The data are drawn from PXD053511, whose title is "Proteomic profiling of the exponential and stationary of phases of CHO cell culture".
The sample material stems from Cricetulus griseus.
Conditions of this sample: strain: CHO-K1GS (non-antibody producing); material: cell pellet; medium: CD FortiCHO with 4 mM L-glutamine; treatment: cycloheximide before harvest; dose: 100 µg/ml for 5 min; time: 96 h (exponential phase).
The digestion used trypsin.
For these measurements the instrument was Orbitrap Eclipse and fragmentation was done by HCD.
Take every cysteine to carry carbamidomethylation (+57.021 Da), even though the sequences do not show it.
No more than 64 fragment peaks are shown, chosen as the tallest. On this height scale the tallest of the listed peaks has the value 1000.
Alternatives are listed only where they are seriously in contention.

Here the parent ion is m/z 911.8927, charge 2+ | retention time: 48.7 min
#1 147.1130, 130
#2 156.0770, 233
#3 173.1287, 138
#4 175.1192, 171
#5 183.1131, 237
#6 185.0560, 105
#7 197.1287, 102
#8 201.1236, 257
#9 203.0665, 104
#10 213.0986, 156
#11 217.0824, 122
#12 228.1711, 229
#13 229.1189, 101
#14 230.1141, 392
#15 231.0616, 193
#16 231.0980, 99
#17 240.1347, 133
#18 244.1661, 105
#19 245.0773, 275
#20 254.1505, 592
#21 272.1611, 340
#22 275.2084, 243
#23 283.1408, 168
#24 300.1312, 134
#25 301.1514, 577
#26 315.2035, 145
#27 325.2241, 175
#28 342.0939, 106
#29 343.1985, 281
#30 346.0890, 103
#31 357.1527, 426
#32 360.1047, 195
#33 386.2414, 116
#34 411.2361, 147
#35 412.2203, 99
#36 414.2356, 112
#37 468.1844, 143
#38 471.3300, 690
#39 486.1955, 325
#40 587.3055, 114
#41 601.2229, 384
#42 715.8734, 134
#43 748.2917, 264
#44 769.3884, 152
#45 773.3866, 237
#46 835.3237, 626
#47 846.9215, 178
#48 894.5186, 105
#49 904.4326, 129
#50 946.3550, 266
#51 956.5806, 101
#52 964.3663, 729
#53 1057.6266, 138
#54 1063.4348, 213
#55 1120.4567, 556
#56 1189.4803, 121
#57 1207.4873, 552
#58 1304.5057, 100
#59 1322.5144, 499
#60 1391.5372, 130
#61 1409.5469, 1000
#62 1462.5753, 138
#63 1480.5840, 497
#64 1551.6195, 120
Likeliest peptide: ISAAASDSGVESFDEGSGH (confidence 99%)
Modified residues: none
Elemental formula: C74H111N21O33
Backbone bonds with an ion: 17 of 18
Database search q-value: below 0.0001
Neutral mass: 1821.771 Da
Order not fixed by the main ion series: I1-S2
Peak identities:
- y14, 1409.5469
- y9, 964.3663
- y8, 835.3237
- b3-H2O, 254.1505
- internal SAAA, 301.1514
- y11, 1120.4567
- y12, 1207.4873
- y13, 1322.5144
- y15, 1480.5840
- y4, 357.1527
- internal SAA, 230.1141
- y6, 601.2229
- b3, 272.1611
- y5, 486.1955
- b4, 343.1985
- internal DE, 245.0773
- y9-H2O, 946.3550
- y7, 748.2917
- b2, 201.1236
- b2-H2O, 183.1131
- y1, 156.0770
- y10, 1063.4348
- y2, 213.0986
- a4, 315.2035
- y5-H2O, 468.1844
- y15-H2O, 1462.5753
- a2, 173.1287
- y3, 300.1312
- y14-H2O, 1391.5372
- internal ES, 217.0824
- y12-H2O, 1189.4803
- y16, 1551.6195
- a5, 386.2414
- b5, 414.2356
- internal SD-H2O, 185.0560
- a3, 244.1661
- internal SD, 203.0665
- internal VE, 229.1189
- y13-H2O, 1304.5057